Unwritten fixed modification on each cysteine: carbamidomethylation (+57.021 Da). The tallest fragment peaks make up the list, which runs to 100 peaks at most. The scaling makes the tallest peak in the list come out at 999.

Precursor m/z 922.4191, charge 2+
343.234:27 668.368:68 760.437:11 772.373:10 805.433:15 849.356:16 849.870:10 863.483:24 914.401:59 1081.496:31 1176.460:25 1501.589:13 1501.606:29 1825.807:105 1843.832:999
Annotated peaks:
343.23  y3
668.37  y6
805.43  y7
772.37  y13++
1176.46  b10
1501.61  b13
849.36  b15++
1843.83  precursor
First choice: NADEQESHQHPNNPVK
Est. probability: 0.90
Other contenders: nothing close
Modifications: none; Calculated mass: 1842.8245 Da; Precursor mass error: -0.5 ppm; Intensity explained: 83%; Cleavages seen: 5 of 15; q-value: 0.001; Source protein: PHD finger protein 3 (PHF3, A0A8V0X5R8); Residues: 546-561; Taxon: Gallus gallus; Neutral mass: 1842.824 Da; Residues the ladder does not order: N1-D3, E4-Q9, P11-N13, P14-V15

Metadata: Sample organism: Gallus gallus. Conditions of this sample: material: mitotic chromosome scaffold; silac mix: SMC2 on versus SMC2 off. Protein digestion was performed with trypsin. Spectra were acquired on LTQ Orbitrap Velos.